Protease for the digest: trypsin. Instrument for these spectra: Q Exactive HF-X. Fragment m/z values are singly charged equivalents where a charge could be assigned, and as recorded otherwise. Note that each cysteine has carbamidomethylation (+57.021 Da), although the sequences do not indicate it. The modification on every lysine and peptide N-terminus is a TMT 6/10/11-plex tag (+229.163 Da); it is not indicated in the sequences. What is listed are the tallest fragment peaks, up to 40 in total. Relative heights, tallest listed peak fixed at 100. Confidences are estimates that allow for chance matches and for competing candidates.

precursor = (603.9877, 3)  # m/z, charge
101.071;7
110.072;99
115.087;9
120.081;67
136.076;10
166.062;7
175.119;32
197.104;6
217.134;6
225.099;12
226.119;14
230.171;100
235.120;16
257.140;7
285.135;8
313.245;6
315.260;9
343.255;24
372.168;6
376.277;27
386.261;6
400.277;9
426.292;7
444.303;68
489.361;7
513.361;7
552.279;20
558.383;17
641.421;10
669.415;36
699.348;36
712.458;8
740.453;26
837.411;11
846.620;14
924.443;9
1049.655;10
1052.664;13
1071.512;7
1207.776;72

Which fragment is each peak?
- y1, 175.119
- y3 2+, 226.119
- y4, 552.279
- y5, 699.348
- b1, 343.255
- b2, 444.303
- b4, 669.415
- b5, 740.453
- b2-H2O, 426.292
- a1, 315.260
- a3, 513.361
- a4, 641.421
- a5, 712.458
- internal SH-CO, 197.104
- internal SH, 225.099
- internal HF-CO, 257.140
- internal HF, 285.135
- internal FSH, 372.168
- imm. Q, 101.071
- imm. H, 110.072
- imm. F, 120.081
- cleaved tag, 230.171

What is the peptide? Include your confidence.
LTPQAFSHFTFER [99%]

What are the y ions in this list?
y1, y3, y4 and y5.